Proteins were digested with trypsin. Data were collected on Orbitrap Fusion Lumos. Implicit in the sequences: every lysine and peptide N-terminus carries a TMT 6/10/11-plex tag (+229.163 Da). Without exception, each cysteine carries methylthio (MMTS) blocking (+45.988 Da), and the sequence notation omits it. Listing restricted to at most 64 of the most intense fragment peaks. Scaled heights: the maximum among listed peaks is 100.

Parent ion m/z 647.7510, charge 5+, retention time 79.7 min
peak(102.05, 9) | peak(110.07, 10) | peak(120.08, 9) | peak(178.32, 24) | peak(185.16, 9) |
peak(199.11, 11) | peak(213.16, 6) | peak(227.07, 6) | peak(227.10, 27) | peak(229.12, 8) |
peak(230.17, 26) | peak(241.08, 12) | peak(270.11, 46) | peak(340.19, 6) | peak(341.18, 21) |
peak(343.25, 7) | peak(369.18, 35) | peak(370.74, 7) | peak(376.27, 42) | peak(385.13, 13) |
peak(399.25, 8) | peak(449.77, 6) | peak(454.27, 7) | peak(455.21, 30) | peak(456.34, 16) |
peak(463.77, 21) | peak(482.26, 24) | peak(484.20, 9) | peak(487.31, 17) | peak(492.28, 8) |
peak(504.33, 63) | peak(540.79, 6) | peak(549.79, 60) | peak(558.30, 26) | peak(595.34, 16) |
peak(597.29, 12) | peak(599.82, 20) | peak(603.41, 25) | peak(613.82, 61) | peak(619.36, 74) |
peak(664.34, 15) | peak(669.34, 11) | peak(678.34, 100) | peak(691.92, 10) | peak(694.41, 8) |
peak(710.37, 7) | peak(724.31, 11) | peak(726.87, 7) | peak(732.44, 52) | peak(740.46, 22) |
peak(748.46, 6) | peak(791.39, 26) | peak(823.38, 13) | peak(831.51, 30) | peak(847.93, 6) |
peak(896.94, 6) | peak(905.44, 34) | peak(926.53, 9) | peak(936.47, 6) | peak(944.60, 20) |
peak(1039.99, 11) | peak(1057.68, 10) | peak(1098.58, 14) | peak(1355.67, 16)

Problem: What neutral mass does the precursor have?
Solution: 3233.719 Da, obtained as 5 × (m/z − 1.00728).

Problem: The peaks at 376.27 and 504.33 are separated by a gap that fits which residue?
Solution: The two peaks differ by 128.06; this matches glutamine (Q), residue mass 128.06.

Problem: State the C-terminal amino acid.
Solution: That is lysine (K).

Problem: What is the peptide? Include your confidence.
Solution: ILFHGEGDQEPELDPGDVIIVLDQK
Confidence: 0.99
Alternatives: -

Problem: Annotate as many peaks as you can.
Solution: 376.27 [y1]; 504.33 [y2]; 619.36 [y3]; 732.44 [y4]; 831.51 [y5]; 944.60 [y6]; 1057.68 [y7]; 343.25 [b1]; 456.34 [b2]; 603.41 [b3]; 740.46 [b4]; 370.74 [b4++]; 399.25 [b5++]; 926.53 [b6]; 463.77 [b6++]; 492.28 [b7++]; 1098.58 [b8]; 549.79 [b8++]; 613.82 [b9++]; 1355.67 [b10]; 678.34 [b10++]; 726.87 [b11++]; 791.39 [b12++]; 847.93 [b13++]; 905.44 [b14++]; 1039.99 [b17++]; 487.31 [y2-NH3]; 540.79 [b8-H2O++]; 669.34 [b10-H2O++]; 896.94 [b14-NH3++]; 185.16 [int. VI-CO]; 199.11 [int. EP-CO]; 213.16 [int. VI]; 227.10 [int. EP]; 229.12 [int. LD]; 270.11 [int. DPG]; 340.19 [int. PEL]; 369.18 [int. PGDV]; 385.13 [int. DPGD]; 455.21 [int. PELD]; 482.26 [int. PGDVI]; 484.20 [int. QEPE]; 595.34 [int. PGDVII]; 102.05 [E immonium]; 110.07 [H immonium]; 120.08 [F immonium]; 230.17 [cleaved tag]

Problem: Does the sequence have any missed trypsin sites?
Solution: No missed cleavages.

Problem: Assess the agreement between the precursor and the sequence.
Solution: That is an error of -1.2 ppm, since the calculated m/z is 647.7518.

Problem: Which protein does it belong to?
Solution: DnaJ homolog subfamily A member 4 (Dnaja4, Q9JMC3), residues 223 to 247.

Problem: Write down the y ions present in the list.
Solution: y1, y2, y3, y4, y5, y6 and y7.